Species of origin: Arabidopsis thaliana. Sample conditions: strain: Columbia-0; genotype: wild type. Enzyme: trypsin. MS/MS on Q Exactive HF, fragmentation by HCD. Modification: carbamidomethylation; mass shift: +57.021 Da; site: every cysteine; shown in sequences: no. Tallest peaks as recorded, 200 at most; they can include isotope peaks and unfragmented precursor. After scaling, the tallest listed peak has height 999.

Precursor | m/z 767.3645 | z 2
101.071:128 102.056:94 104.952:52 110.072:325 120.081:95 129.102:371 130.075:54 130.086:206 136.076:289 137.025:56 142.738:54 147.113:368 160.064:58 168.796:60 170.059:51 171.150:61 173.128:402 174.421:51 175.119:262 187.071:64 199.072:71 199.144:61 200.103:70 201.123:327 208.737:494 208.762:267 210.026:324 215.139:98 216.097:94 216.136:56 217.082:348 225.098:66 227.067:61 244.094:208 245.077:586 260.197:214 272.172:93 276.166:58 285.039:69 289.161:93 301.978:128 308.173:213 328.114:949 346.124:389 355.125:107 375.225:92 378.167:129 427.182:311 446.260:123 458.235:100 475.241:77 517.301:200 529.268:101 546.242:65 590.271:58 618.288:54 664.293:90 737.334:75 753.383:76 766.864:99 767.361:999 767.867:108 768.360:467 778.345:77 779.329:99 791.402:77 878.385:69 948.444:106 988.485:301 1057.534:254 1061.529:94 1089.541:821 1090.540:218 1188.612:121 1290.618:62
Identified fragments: 147.113 [y1]; 260.197 [y2]; 375.225 [y3]; 446.260 [y4]; 517.301 [y5]; 988.485 [y9]; 1089.541 [y10]; 1188.612 [y11]; 245.077 [b2]; 346.124 [b3]; 546.242 [b5]; 129.102 [y1-18]; 130.086 [y1-17]; 227.067 [b2-18]; 328.114 [b3-18]; 427.182 [b4-18]; 217.082 [a2]; 767.361 [parent^2]; 173.128 [TV-28 internal]; 187.071 [AD internal]; 201.123 [TV internal]; 216.097 [TN internal]; 102.056 [immonium E]; 767.867 [parent^2 isotope]; 1090.540 [y10 isotope]
Top candidate: DETVTNDEIAADLK
Confidence: 99%
Alternatives: nothing close
PTMs: none
Calculated monoisotopic mass: 1532.7206 Da
Bond coverage: 9 of 13
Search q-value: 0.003
Neutral mass: 1532.714 Da
Specificity: one end was not made by the enzyme
Residues the ladder does not order: D1-E2, N6-I9